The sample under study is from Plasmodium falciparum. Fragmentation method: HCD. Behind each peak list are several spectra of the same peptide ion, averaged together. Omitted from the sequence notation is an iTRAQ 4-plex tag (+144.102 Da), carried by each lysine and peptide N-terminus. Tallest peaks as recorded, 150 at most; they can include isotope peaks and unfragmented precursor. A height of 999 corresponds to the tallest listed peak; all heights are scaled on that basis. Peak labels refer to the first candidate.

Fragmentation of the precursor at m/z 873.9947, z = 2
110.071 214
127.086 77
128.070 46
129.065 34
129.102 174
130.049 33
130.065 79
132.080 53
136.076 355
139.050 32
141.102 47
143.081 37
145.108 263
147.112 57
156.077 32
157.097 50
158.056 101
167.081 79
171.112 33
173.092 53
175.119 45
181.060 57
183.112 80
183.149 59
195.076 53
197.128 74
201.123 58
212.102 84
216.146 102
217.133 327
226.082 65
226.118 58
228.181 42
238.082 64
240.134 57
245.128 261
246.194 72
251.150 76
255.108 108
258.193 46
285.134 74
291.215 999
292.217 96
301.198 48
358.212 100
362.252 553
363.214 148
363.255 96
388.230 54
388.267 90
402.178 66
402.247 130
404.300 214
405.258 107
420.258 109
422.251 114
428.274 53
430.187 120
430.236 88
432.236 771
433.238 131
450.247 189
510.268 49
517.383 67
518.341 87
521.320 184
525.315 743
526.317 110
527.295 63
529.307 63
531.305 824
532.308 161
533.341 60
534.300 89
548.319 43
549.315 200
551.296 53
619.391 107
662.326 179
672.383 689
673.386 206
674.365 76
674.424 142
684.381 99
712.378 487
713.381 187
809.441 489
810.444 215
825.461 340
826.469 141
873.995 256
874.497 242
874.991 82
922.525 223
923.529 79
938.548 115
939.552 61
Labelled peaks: 291.215 (y1 +K), 362.252 (y2 +A), 525.315 (y3 +Y), 672.383 (y4 +F), 809.441 (y5 +H), 922.525 (y6 +L), 216.146 (b1 +A), 363.214 (b2 +F), 450.247 (b3 +S), 549.315 (b4 +V), 712.378 (b5 +Y), 825.461 (b6 +L), 938.548 (b7 +L), 432.236 (b3-H2O), 531.305 (b4-H2O), 529.307 (b8-H2O^2), 422.251 (a3), 521.320 (a4), 684.381 (a5), 873.995 (p^2), 251.150 (internal-LH), 285.134 (internal-HF), 527.295 (internal-YLLH), 110.071 (immonium H), 136.076 (immonium Y), 145.108 (tag ion), 292.217 (y1 M+1), 363.255 (y2 M+1), 433.238 (b3-H2O M+1), 526.317 (y3 M+1), 532.308 (b4-H2O M+1), 673.386 (y4 M+1), 713.381 (b5 M+1), 810.444 (y5 M+1), 826.469 (b6 M+1), 874.497 (p^2 M+1), 874.991 (p^2 M+2), 923.529 (y6 M+1), 939.552 (b7 M+1)
Proposed peptide: AFSVYLLHFYAK (99%)
Mods: only the fixed ones
Explained intensity: 69%
Residues whose order the peaks leave open: none